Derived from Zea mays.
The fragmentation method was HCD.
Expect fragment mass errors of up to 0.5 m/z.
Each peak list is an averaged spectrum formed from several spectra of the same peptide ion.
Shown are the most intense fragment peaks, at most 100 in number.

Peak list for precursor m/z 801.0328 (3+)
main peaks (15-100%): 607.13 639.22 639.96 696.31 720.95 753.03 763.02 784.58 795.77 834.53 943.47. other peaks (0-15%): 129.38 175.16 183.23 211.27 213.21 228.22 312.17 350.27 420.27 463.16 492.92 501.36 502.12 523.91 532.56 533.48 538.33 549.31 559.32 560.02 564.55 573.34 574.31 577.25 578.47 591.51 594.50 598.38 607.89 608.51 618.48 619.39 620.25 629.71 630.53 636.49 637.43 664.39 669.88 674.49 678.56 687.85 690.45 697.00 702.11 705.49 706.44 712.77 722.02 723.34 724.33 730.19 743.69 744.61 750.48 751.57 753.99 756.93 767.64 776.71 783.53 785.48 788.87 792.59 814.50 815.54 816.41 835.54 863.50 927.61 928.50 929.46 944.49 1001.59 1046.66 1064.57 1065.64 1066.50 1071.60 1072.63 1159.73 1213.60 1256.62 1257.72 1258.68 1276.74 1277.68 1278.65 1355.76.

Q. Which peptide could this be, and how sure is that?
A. DREFASKPDVGQQC[Carbamidomethyl]FSEASSR
Reliability: very high
Also possible: n/a

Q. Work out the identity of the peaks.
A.
y4+ 420.27
y5+ +E 549.31
y6+ +S 636.49
y7+ +F 783.53
y8+ +C[Carbamidomethyl] 943.47
y9+ +Q 1071.60
y11+ +GQ 1256.62
y12+ +V 1355.76
y14++ +PD 784.58
y20+++ 763.02
b5+ 619.39
b7+ +SK 834.53
b9+ +PD 1046.66
b9++ 523.91
b13-H2O++ 720.95
b5+ 13C 620.25
y6+ 13C 637.43
b7+ 13C 835.54
y8+ 13C 944.49
y9+ 13C 1072.63
y11+ 13C 1257.72

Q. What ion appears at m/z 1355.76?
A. The signal at m/z 1355.76 corresponds to y12+, namely the last 12 residues (VGQQCFSEASSR), charge 1+.

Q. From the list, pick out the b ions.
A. b5, b7 and b9.

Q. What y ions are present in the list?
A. y4, y5, y6, y7, y8, y9, y11, y12, y14 and y20.